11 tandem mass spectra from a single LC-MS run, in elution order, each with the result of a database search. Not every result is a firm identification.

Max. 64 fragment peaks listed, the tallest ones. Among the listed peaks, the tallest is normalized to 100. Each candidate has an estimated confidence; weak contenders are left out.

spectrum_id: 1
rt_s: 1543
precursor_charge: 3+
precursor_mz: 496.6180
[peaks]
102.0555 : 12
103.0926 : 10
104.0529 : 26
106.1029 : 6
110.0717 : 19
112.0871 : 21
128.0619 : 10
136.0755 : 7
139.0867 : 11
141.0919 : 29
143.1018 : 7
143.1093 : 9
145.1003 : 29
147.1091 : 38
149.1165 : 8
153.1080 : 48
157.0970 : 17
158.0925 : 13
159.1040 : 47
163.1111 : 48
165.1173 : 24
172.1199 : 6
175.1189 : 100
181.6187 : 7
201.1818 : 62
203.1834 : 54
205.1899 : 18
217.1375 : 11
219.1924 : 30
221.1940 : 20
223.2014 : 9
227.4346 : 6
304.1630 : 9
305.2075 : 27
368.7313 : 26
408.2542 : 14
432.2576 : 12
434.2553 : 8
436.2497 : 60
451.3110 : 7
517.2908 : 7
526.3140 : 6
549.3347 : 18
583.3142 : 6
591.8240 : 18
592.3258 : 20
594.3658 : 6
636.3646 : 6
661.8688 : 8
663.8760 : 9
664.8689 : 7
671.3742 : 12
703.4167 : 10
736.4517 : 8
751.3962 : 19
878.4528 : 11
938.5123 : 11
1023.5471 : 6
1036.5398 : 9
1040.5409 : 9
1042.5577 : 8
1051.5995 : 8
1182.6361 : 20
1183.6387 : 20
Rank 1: [+304.2054]-MLSDK[+304.2054]ER as its M+1 isotope
Match probability: 99%
Fragment assignments:
175.1189 y1
304.1630 y2
736.4517 y3
368.7313 y3^2+
938.5123 y5
1051.5995 y6
526.3140 y6^2+
436.2497 b1
549.3347 b2
636.3646 b3
751.3962 b4
158.0925 y1-NH3
517.2908 y6-H2O^2+
408.2542 a1
102.0555 immonium E
104.0529 immonium M
112.0871 immonium R-NH3

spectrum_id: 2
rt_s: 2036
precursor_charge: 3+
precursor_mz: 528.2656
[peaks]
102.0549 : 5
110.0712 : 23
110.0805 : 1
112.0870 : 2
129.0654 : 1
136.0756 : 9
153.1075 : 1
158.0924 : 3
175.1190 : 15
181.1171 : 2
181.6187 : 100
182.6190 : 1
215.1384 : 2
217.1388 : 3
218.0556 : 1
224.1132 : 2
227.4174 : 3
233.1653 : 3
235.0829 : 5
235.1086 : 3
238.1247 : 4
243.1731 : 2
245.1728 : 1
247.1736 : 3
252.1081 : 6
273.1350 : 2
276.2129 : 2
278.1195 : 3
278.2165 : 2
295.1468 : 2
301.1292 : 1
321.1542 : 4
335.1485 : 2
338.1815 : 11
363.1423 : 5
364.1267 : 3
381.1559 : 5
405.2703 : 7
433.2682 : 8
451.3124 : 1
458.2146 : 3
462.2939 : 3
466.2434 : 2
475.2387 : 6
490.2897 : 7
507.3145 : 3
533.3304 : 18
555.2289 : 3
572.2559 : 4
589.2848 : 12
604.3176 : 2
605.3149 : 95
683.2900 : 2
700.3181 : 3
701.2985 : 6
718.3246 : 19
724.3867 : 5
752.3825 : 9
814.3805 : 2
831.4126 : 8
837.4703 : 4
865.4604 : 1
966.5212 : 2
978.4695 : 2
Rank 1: [+304.2054]-AGD[+57.0215]FLENHYR
Match probability: 55%
Fragment assignments:
175.1190 y1
338.1815 y2
475.2387 y3
238.1247 y3^2+
589.2848 y4
295.1468 y4^2+
718.3246 y5
831.4126 y6
978.4695 y7
433.2682 b2
605.3149 b3
752.3825 b4
865.4604 b5
158.0924 y1-NH3
321.1542 y2-NH3
458.2146 y3-NH3
572.2559 y4-NH3
700.3181 y5-H2O
701.2985 y5-NH3
814.3805 y6-NH3
405.2703 a2
724.3867 a4
837.4703 a5
224.1132 internal NH-CO
252.1081 internal NH
273.1350 internal HY-CO
301.1292 internal HY
102.0549 immonium E
110.0712 immonium H
112.0870 immonium R-NH3
136.0756 immonium Y

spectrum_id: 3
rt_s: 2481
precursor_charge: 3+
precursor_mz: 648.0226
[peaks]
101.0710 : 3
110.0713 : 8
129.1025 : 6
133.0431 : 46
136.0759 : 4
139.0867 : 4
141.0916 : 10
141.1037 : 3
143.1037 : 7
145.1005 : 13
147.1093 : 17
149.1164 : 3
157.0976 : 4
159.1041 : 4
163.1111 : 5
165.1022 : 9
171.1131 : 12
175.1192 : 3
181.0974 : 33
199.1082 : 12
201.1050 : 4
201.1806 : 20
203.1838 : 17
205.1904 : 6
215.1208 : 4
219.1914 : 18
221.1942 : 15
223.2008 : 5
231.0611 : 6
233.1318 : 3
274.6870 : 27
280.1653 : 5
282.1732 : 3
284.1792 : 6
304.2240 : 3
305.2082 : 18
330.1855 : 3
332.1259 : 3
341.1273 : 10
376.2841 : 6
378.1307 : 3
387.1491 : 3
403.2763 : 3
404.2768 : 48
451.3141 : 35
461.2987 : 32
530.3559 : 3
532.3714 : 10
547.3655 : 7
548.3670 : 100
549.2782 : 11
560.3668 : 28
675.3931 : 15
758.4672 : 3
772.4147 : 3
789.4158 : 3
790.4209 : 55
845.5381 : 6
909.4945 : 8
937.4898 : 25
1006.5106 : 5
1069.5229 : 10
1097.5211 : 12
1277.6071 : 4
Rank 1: [+304.2054]-VGVN[+0.9840]DFC[+57.0215]PTVPK[+304.2054]
Match probability: 99%
Fragment assignments:
451.3141 y1
548.3670 y2
274.6870 y2^2+
845.5381 y5
404.2768 b1
461.2987 b2
560.3668 b3
675.3931 b4
790.4209 b5
937.4898 b6
1097.5211 b7
530.3559 y2-H2O
772.4147 b5-H2O
1277.6071 b9-H2O
376.2841 a1
532.3714 a3
909.4945 a6
1069.5229 a7
129.1025 internal GV-CO
157.0976 internal GV
171.1131 internal PT-CO
181.0974 internal PT-H2O
199.1082 internal PT
231.0611 internal N[+0.9840]D
387.1491 internal GVN[+0.9840]D
133.0431 immonium C(cam)
305.2082 whole tag

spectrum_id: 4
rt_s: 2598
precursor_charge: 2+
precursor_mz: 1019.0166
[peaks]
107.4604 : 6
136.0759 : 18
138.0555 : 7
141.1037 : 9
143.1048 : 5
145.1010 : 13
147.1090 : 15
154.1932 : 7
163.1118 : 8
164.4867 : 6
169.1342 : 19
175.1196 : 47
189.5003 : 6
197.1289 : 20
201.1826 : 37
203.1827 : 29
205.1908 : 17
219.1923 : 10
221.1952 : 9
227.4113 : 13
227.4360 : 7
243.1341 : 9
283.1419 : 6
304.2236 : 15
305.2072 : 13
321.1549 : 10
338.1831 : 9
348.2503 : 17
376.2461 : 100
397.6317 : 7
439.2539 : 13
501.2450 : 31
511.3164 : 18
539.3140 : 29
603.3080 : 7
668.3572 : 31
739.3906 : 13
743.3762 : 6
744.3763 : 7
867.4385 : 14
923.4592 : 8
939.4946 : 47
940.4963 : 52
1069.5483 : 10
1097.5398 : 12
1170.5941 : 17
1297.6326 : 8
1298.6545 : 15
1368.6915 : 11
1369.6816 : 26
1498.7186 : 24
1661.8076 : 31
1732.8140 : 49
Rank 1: [+304.2054]-AYEAQTEPVLEYYR as its M+1 isotope
Match probability: 99%
Fragment assignments:
175.1196 y1
338.1831 y2
501.2450 y3
743.3762 y5
939.4946 y7
1297.6326 y10
1368.6915 y11
376.2461 b1
539.3140 b2
668.3572 b3
739.3906 b4
867.4385 b5
1097.5398 b7
321.1549 y2-NH3
348.2503 a1
511.3164 a2
1069.5483 a7
169.1342 internal PV-CO
197.1289 internal PV
243.1341 internal LE
439.2539 internal EPVL
136.0759 immonium Y
744.3763 y5 13C
940.4963 y7 13C

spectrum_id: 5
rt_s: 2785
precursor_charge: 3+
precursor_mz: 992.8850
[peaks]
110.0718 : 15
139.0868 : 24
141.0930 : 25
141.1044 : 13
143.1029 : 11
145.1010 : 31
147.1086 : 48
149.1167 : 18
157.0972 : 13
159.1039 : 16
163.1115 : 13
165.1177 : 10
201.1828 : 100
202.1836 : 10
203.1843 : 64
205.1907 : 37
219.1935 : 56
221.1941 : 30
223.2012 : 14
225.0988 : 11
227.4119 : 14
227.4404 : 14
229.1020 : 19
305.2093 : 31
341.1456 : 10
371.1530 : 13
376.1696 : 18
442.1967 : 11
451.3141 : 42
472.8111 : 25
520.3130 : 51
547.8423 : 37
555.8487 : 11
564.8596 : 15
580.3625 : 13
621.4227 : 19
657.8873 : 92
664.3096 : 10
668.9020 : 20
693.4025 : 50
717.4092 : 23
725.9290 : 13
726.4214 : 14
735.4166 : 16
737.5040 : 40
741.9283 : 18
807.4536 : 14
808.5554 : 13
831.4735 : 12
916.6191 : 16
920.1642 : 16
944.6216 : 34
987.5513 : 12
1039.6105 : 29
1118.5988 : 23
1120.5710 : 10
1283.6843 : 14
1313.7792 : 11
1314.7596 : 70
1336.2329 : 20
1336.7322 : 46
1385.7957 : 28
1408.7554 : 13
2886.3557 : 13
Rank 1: [+304.2054]-K[+304.2054]AGTQIEN[+0.9840]IEEDFRDGLK[+304.2054]
Match probability: 55%
Runners-up: [+304.2054]-K[+304.2054]AGTQIENIEEDFRDGLK[+304.2054] as its M+1 isotope (30%)
A deamidated peptide is hard to tell from a heavier isotope of the unmodified one.
Fragment assignments, assuming the first:
451.3141 y1
621.4227 y3
1039.6105 y6
520.3130 y6^2+
1283.6843 y8
1120.5710 y17^2+
737.5040 b1
808.5554 b2
547.8423 b5^2+
668.9020 b7^2+
726.4214 b8^2+
717.4092 b8-H2O^2+

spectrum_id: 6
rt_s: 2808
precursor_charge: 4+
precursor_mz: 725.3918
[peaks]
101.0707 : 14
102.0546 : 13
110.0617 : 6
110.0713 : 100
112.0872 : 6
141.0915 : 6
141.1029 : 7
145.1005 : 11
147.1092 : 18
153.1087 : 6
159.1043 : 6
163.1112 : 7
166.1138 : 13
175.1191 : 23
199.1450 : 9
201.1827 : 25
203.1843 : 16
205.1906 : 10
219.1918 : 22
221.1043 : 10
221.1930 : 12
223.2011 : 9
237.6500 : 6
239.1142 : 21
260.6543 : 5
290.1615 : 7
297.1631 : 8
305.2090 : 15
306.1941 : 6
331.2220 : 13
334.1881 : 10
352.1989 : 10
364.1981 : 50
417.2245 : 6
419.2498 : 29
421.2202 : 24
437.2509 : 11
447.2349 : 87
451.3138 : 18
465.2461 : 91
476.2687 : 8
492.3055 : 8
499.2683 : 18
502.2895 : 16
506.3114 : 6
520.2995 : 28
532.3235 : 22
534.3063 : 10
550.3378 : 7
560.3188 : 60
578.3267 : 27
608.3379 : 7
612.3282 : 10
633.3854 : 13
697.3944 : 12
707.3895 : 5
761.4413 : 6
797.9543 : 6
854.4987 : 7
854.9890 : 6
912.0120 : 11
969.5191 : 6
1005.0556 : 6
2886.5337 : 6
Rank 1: [+304.2054]-NTLQEAN[+0.9840]DILNNLK[+304.2054]DFDRR
Match probability: 85%
Fragment assignments:
175.1191 y1
331.2220 y2
166.1138 y2^2+
297.1631 y4^2+
797.9543 y10^2+
854.4987 y11^2+
912.0120 y12^2+
608.3379 y12^3+
969.5191 y13^2+
1005.0556 y14^2+
419.2498 b1
520.2995 b2
633.3854 b3
761.4413 b4
502.2895 b2-H2O
492.3055 a2
101.0707 immonium Q
102.0546 immonium E
112.0872 immonium R-NH3

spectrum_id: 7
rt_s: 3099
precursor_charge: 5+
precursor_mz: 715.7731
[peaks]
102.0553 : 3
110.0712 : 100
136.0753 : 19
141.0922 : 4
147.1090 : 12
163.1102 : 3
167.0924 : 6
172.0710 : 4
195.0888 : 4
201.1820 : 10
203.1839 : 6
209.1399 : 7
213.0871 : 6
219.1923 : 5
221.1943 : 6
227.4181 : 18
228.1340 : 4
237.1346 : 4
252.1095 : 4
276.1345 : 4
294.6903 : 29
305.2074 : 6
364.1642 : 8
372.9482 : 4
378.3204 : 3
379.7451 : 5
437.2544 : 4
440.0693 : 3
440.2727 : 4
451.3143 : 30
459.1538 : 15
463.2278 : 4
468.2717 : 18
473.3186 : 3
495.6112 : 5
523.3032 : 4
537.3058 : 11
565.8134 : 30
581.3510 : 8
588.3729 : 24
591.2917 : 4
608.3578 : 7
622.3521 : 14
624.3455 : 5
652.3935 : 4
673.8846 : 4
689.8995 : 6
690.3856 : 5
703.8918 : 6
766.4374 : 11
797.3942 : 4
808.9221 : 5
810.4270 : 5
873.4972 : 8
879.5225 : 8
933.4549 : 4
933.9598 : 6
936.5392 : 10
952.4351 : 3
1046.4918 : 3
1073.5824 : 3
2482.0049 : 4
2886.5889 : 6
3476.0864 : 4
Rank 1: [+304.2054]-YIANLGHGLYPDMDPEHVGAFVDAVHK[+304.2054] as its M+1 isotope
Match probability: 99%
Fragment assignments:
451.3143 y1
588.3729 y2
294.6903 y2^2+
379.7451 y4^2+
873.4972 y5
437.2544 y5^2+
624.3455 y9^2+
673.8846 y10^2+
468.2717 b1
581.3510 b2
652.3935 b3
766.4374 b4
879.5225 b5
936.5392 b6
1073.5824 b7
537.3058 b7^2+
565.8134 b8^2+
622.3521 b9^2+
703.8918 b10^2+
440.2727 a1
209.1399 internal HV-CO
213.0871 internal PD
228.1340 internal NL
237.1346 internal HV
252.1095 internal GHG
276.1345 internal GAF
459.1538 internal PDMD
463.2278 internal PEHV
102.0553 immonium E
110.0712 immonium H
136.0753 immonium Y

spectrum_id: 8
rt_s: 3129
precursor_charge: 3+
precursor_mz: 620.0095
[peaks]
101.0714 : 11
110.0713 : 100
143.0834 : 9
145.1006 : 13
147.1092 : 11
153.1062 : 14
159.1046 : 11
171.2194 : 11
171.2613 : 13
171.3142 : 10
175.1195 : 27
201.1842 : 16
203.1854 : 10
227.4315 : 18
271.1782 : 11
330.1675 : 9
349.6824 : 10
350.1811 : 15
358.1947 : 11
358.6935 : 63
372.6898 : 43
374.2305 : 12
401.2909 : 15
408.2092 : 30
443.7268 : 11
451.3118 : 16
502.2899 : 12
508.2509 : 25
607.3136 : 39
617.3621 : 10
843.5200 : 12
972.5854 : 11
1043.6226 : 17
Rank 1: [+304.2054]-C[+71.0371]QHAAEIITDLLR
Match probability: 75%
Fragment assignments:
175.1195 y1
401.2909 y3
617.3621 y5
843.5200 y7
972.5854 y8
1043.6226 y9
607.3136 b2
372.6898 b3^2+
408.2092 b4^2+
443.7268 b5^2+
508.2509 b6^2+
271.1782 y2-NH3
143.0834 internal AA
330.1675 internal ITD
101.0714 immonium Q
110.0713 immonium H

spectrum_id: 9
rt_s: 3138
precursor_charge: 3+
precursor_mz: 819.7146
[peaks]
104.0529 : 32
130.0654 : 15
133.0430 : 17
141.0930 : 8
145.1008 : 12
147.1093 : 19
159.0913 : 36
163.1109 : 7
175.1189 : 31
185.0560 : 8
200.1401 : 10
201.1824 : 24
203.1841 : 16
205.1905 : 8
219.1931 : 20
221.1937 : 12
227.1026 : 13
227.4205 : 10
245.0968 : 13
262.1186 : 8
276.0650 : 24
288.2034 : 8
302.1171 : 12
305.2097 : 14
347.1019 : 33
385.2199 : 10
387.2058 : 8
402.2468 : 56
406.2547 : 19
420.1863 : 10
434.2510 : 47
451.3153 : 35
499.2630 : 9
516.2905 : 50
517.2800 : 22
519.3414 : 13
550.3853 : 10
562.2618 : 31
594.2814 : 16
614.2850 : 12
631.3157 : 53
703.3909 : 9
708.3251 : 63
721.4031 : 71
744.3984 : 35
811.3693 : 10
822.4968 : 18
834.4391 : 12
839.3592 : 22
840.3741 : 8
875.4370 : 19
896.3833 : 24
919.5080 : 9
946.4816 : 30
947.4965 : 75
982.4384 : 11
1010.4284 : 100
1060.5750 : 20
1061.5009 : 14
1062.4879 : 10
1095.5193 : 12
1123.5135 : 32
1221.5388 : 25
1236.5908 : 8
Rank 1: [+304.2054]-EC[+57.0215]NMGNLIC[+57.0215]DAMIN[+0.9840]NNLR
Match probability: 80%
Runners-up: [+304.2054]-EC[+57.0215]NMGNLIC[+57.0215]DAMINN[+0.9840]NLR (15%)
Positional isomers that this scan does not fully resolve.
Fragment assignments, assuming the first:
175.1189 y1
288.2034 y2
402.2468 y3
516.2905 y4
631.3157 y5
744.3984 y6
875.4370 y7
946.4816 y8
1061.5009 y9
1221.5388 y10
434.2510 b1
594.2814 b2
708.3251 b3
839.3592 b4
896.3833 b5
1010.4284 b6
1123.5135 b7
1236.5908 b8
385.2199 y3-NH3
499.2630 y4-NH3
614.2850 y5-NH3
406.2547 a1
811.3693 a4
982.4384 a6
1095.5193 a7
276.0650 internal C[+57.0215]D
347.1019 internal C[+57.0215]DA
387.2058 internal LIC[+57.0215]
104.0529 immonium M
133.0430 immonium C(cam)
305.2097 whole tag

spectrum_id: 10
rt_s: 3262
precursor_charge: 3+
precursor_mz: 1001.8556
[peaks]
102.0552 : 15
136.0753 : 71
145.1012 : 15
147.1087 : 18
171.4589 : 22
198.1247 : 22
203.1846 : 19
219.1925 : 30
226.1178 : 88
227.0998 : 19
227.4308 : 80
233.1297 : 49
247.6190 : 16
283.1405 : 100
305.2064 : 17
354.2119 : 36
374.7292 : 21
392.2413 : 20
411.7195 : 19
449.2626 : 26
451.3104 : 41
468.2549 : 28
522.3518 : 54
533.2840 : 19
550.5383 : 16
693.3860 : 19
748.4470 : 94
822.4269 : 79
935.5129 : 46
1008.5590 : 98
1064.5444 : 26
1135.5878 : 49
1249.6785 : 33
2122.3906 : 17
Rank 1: [+304.2054]-SGPFELEALYSDPQGVPYPEAK[+304.2054] as its M+1 isotope
Match probability: 98%
Fragment assignments:
451.3104 y1
522.3518 y2
748.4470 y4
374.7292 y4^2+
1008.5590 y6
392.2413 b1
449.2626 b2
693.3860 b4
822.4269 b5
935.5129 b6
1064.5444 b7
1135.5878 b8
198.1247 internal PQ-CO
226.1178 internal PQ
227.0998 internal PE
283.1405 internal PQG
102.0552 immonium E
136.0753 immonium Y

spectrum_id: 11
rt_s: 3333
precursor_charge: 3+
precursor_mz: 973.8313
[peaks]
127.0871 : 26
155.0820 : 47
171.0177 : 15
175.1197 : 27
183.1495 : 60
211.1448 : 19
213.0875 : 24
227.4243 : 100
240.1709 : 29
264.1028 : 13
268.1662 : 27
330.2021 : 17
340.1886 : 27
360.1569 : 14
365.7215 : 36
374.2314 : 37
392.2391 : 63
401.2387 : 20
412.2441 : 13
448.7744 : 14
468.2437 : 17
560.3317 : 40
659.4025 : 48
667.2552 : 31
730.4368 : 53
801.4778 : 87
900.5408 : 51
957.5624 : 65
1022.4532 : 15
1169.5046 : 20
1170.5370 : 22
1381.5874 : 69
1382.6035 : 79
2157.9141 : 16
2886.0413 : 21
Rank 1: [+304.2054]-SPAVAAVGPIEQLPDFNQIC[+57.0215]SNMR as its M+1 isotope
Match probability: 98%
Fragment assignments:
175.1197 y1
667.2552 y5
1022.4532 y8
1169.5046 y9
1381.5874 y11
392.2391 b1
560.3317 b3
659.4025 b4
730.4368 b5
801.4778 b6
900.5408 b7
957.5624 b8
127.0871 internal GP-CO
155.0820 internal GP
183.1495 internal PI-CO
211.1448 internal PI
213.0875 internal PD
268.1662 internal PAV
468.2437 internal PIEQ

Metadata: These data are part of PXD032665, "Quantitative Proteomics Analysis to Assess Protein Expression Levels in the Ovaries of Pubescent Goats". Sample species: Capra hircus. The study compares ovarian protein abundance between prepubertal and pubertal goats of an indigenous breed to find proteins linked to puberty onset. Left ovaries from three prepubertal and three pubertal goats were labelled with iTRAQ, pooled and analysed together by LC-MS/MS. Proteins were digested with trypsin. MS instrument: Q Exactive HF.